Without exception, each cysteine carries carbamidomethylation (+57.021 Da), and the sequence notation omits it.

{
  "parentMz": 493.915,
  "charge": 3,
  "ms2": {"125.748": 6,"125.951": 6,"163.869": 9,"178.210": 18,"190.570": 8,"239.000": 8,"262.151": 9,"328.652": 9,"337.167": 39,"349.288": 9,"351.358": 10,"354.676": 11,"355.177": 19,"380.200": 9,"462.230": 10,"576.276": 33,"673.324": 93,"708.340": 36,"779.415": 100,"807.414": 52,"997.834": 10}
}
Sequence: HLREDGVPNAESR, fairly high
Calculated mass: 1478.7226 Da; Intensity explained: 78%; Cleavages seen: 5 of 12; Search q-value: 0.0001; Source protein: Monocarboxylate transporter 10-like (LOC113497895, A0A7E5VYU0); Location: 70-82; Organism: Trichoplusia ni
Peak annotations:
- 262.151: y(2) +SR
- 462.230: y(4) +AE
- 576.276: y(5) +N
- 673.324: y(6) +P
- 337.167: y(6)(2+)
- 708.340: b(6)
- 354.676: b(6)(2+)
- 807.414: b(7) +V
- 328.652: y(6)-NH3(2+)
- 779.415: a(7)

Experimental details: Species in the dataset: Spodoptera frugiperda and Trichoplusia ni. Recorded for this sample: strain: High Five; material: cells; extract: tryptic peptides, high pH reversed-phase prefractionated; method: MaxQuant Andromeda peak list, HCD FTMS. The digesting enzyme was trypsin. The peak lists were processed by MaxQuant, which moves fragments of known charge to their 1+ m/z.